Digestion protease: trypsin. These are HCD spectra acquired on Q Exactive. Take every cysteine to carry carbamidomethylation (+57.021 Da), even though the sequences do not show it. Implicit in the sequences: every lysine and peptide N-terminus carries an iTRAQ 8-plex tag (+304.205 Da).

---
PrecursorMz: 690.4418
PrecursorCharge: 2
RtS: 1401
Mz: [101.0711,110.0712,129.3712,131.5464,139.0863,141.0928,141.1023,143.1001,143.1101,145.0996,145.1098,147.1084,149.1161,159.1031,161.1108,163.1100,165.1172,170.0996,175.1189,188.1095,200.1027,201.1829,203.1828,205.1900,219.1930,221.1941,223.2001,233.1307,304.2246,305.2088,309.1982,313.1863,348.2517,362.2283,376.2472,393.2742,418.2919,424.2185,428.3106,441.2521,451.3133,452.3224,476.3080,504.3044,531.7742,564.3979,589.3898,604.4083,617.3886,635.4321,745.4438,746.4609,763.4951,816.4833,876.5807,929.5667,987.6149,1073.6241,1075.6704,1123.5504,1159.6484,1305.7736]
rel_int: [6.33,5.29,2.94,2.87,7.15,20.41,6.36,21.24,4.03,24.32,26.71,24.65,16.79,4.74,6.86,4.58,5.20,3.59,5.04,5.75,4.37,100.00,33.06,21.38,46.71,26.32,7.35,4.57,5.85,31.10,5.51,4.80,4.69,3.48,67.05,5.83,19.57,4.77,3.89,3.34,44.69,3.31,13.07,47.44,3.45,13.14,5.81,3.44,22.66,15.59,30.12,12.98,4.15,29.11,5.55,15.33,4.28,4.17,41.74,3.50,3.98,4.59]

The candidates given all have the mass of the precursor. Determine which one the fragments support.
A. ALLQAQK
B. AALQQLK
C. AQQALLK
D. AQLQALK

Candidate D: AQLQALK. How many b and y ions does each candidate match? 3 for A, 5 for B, 7 for C and 11 for D.

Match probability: 0.99
Peak identities: 101.0711 imm(Q); 305.2088 cleaved tag; 313.1863 int LQA; 348.2517 a1; 376.2472 b1; 451.3133 y1; 476.3080 a2; 504.3044 b2; 564.3979 y2; 589.3898 a3; 617.3886 b3; 635.4321 y3; 745.4438 b4; 746.4609 y4-NH3; 763.4951 y4; 816.4833 b5; 876.5807 y5; 929.5667 b6; 987.6149 y6-NH3